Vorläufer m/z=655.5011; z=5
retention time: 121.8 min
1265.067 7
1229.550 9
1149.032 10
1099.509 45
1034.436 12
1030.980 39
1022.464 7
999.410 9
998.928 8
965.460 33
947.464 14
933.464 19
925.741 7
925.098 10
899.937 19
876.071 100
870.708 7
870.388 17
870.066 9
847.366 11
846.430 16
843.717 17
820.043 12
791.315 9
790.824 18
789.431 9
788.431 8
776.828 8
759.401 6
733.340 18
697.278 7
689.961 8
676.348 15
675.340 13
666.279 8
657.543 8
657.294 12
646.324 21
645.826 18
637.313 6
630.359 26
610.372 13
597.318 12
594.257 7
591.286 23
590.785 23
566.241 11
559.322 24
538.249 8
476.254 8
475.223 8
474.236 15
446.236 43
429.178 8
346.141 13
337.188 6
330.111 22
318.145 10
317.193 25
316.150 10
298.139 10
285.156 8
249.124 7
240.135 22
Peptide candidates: no reliable match

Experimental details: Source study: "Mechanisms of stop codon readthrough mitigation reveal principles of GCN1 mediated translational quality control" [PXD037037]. Species listed for the study: Caenorhabditis elegans and Homo sapiens. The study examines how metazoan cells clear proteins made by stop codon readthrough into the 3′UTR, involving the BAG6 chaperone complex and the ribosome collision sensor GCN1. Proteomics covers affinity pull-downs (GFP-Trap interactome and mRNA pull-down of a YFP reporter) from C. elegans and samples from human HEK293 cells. Cleavage enzyme: trypsin. Setup: Q Exactive HF, HCD.